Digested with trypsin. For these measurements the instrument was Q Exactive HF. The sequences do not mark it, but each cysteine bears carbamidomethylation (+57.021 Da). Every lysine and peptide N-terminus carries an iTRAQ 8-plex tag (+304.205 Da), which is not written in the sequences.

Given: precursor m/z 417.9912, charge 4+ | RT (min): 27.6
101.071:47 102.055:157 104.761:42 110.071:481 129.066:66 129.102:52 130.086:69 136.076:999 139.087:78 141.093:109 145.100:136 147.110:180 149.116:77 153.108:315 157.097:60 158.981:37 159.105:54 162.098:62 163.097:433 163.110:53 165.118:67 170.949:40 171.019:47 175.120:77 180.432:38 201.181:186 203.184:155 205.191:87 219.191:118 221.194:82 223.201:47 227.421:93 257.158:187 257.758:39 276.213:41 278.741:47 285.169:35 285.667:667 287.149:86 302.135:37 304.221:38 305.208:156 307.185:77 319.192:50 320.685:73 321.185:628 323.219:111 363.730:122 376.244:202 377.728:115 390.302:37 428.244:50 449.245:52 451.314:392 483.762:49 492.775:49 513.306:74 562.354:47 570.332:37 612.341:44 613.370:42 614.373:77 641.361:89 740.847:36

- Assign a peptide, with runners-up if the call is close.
  AHGALTEAYK - 0.99

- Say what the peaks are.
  [(451.314, "y1"), (614.373, "y2"), (376.244, "b1"), (513.306, "b2"), (257.158, "b2++"), (570.332, "b3"), (285.667, "b3++"), (641.361, "b4"), (321.185, "b4++"), (377.728, "b5++"), (428.244, "b6++"), (492.775, "b7++"), (449.245, "y5-H2O++"), (483.762, "b7-H2O++"), (613.370, "a4"), (101.071, "GA-CO internal"), (129.066, "GA internal"), (302.135, "TEA internal"), (102.055, "imm. E"), (110.071, "imm. H"), (136.076, "imm. Y"), (305.208, "whole tag")]